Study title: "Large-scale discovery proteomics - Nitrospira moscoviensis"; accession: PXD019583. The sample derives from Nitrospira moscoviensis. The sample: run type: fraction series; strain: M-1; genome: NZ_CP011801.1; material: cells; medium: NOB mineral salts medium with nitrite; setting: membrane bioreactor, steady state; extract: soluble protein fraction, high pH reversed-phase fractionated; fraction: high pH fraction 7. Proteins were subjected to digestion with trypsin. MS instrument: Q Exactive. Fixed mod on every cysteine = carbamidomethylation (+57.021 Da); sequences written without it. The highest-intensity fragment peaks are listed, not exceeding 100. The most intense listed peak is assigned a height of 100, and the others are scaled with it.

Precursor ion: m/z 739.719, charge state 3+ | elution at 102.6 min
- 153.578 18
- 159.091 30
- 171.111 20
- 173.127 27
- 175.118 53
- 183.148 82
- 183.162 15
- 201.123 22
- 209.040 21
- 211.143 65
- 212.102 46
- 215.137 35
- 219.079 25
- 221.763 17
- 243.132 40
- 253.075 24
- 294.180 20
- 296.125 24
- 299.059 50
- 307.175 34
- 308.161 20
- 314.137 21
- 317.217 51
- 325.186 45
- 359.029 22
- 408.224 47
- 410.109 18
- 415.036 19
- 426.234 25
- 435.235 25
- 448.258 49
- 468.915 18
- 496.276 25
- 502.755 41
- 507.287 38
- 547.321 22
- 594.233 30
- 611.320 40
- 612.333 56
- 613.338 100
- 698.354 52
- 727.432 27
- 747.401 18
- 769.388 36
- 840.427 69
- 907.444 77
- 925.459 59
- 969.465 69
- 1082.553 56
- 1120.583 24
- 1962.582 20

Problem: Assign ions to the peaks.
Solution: int(PL-28) = 183.15; b9-18 = 907.44; y9 = 969.47; y8 = 840.43; int(PL) = 211.14; b9 = 925.46; y10 = 1082.55; b6 = 612.33; y6 = 698.35; y3 = 317.22; y4 = 448.26; b4-18 = 408.22; b2 = 212.10; b3 = 325.19; int(LE) = 243.13; y5 = 611.32; b5-18 = 507.29; y7 = 769.39; int(LT) = 215.14; b3-18 = 307.18; int(TV-28) = 173.13; b4 = 426.23; int(TV) = 201.12; b3-17 = 308.16; int(GL) = 171.11

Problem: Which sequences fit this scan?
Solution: NPLTVSPDTPILEAASYMGLK
Confidence: 0.99

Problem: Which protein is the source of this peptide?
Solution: CBS domain-containing protein (NITMOv2_1481, A0A0K2GAE2), residues 96 to 116.